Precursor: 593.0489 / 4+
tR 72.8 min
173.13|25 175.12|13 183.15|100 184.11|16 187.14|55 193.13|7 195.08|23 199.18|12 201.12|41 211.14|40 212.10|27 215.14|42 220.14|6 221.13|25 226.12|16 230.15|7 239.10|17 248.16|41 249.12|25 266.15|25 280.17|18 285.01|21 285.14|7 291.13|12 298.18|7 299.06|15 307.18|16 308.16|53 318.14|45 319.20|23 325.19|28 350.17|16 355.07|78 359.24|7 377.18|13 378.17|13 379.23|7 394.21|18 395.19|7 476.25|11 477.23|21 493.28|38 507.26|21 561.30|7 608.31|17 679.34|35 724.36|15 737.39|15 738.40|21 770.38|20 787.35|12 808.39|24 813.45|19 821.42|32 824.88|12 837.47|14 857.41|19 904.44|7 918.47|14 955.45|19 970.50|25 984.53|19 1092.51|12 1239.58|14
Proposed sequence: NPLSVPLTNGHFHFEATGMATK (99%)
PTMs: none
Molecular formula: C106H161N29O31S
Theoretical neutral mass: 2368.1634 Da
Intensity explained: 33%
Bonds covered: 12 of 21
Residues whose order the peaks leave open: N1-P2, S4-L7, T8-H11, G18-M19, T21-K22
Identified fragments:
- 184.11: a(2)
- 195.08: b(2)-NH3
- 212.10: b(2)
- 230.15: y(2)-H2O
- 248.16: y(2)
- 280.17: internal-PLS-H2O
- 298.18: internal-PLS
- 307.18: b(3)-H2O
- 308.16: b(3)-NH3
- 319.20: y(3)
- 325.19: b(3)
- 394.21: b(4)-H2O
- 395.19: b(4)-NH3
- 493.28: b(5)-H2O
- 507.26: y(5)
- 608.31: y(6)
- 679.34: y(7)
- 808.39: y(8)
- 824.88: y(15)++
- 955.45: y(9)
- 1092.51: y(10)
- 1239.58: y(11)

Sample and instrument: The peptides come from proteins digested with trypsin. Mass spectrometer used: Q Exactive.